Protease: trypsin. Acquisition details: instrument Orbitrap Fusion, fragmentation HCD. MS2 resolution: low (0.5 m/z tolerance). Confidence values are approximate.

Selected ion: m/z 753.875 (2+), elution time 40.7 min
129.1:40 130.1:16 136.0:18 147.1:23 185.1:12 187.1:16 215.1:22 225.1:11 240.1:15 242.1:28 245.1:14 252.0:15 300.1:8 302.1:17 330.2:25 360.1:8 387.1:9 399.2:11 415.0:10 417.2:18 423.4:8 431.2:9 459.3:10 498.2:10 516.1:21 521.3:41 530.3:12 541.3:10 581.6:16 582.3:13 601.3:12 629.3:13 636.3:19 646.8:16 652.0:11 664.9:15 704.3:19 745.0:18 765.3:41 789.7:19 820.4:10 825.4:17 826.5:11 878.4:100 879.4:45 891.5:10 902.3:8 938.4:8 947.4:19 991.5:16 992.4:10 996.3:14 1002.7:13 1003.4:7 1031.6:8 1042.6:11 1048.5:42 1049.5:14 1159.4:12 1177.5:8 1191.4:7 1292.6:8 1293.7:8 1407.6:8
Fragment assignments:
147.1	y1
521.3	y4
636.3	y5
765.3	y6
878.4	y7
991.5	y8
1048.5	y9
1177.5	y10
1292.6	y11
646.8	y11^2
1407.6	y12
704.3	y12^2
215.1	b2
330.2	b3
459.3	b4
516.1	b5
629.3	b6
129.1	y1-18
1031.6	y9-17
498.2	b5-18
187.1	a2
302.1	a3
431.2	a4
745.0	prec-18^2
879.4	y7 isotope
992.4	y8 isotope
1049.5	y9 isotope
1293.7	y11 isotope
Possible sequences:
1) VN(deam)DEGIIEDARFK: 99%
Modifications: deamidation on N2
Formula: C65H103N17O24
Theoretical neutral mass: 1505.7362 Da
Explained intensity: 58%
Bond coverage: 10 of 12
Precursor neutral mass: 1505.735 Da
Residues the ladder does not order: A10-F12